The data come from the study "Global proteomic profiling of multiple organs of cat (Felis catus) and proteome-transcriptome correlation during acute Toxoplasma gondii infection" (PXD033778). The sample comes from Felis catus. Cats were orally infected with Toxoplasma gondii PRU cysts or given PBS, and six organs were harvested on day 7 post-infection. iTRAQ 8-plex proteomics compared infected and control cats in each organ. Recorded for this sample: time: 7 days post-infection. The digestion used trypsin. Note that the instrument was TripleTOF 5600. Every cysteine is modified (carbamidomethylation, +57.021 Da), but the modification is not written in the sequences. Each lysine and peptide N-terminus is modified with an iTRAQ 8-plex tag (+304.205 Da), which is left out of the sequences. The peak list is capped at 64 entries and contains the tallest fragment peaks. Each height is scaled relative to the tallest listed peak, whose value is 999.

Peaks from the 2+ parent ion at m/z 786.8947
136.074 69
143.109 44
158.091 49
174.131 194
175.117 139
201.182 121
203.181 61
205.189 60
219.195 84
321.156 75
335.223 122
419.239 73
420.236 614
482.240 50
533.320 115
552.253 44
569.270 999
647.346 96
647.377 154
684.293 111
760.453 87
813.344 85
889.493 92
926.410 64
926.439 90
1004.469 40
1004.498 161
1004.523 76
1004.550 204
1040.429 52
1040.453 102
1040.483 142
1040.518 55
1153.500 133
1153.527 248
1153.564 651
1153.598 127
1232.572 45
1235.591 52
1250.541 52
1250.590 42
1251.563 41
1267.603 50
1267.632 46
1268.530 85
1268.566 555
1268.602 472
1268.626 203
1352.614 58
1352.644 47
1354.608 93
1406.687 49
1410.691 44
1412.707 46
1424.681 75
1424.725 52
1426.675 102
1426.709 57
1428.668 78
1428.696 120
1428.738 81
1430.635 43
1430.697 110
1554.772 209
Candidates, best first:
1. DLNLEDSGSYR, near certain
Modified residues: only the fixed ones | Elemental formula: C59[13C]7H105N18[15N]O25 | Calculated monoisotopic mass: 1571.7734 Da | Precursor error: +0.9 ppm | Explained intensity: 42% | Bonds covered: 9 of 10 | Protein: Sialic acid binding Ig like lectin 1 (SIGLEC1, A0ABI7YHE5) | Location: 906-916 | Order not shown by the fragments: G8-S9
Marked peaks: 136.074 [Y immonium], 158.091 [y1-17], 175.117 [y1], 321.156 [y2-17], 420.236 [b1], 482.240 [y4], 533.320 [b2], 569.270 [y5], 647.377 [b3], 684.293 [y6], 760.453 [b4], 813.344 [y7], 889.493 [b5], 926.410 [y8], 1004.523 [b6], 1040.453 [y9], 1153.564 [y10], 1235.591 [b9]